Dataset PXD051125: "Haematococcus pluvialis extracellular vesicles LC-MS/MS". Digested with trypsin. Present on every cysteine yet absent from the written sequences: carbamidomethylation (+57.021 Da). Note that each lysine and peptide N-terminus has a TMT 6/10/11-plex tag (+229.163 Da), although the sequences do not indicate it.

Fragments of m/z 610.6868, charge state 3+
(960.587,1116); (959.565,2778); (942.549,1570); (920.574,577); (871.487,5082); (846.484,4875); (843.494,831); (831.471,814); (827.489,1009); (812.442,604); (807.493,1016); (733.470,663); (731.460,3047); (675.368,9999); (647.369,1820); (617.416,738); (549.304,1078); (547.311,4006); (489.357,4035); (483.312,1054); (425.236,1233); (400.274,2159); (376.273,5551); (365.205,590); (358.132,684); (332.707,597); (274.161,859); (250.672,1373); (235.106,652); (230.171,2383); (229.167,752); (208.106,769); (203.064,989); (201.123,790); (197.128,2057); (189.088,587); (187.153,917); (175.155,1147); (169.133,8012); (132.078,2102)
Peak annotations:
- 376.273: y1 +K
- 489.357: y2 +L
- 617.416: y3 +Q
- 731.460: y4 +N
- 846.484: y5 +D
- 959.565: y6 +L
- 400.274: b2 +GL
- 547.311: b3 +M(ox)
- 675.368: b4 +Q
- 871.487: b6 +PV
- 942.549: y6-NH3
- 483.312: b3-CH4SO
- 807.493: b6-CH4SO
- 920.574: b7-CH4SO
- 647.369: a4
- 843.494: a6
- 169.133: int PV-CO
- 197.128: int PV
- 358.132: int DNQ
- 425.236: int PVLD
- 230.171: tag ion
Peptide: GLM(ox)QPVLDNQLK (prob. 0.99)
Calculated mass: 1829.0487 Da; Bonds covered: 9 of 11; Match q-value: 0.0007; Protein match: Proteasome subunit beta (HaLaN_22779, A0A6A0A409); Protein positions: 142-153; Residues the ladder does not order: G1-L2, P5-V6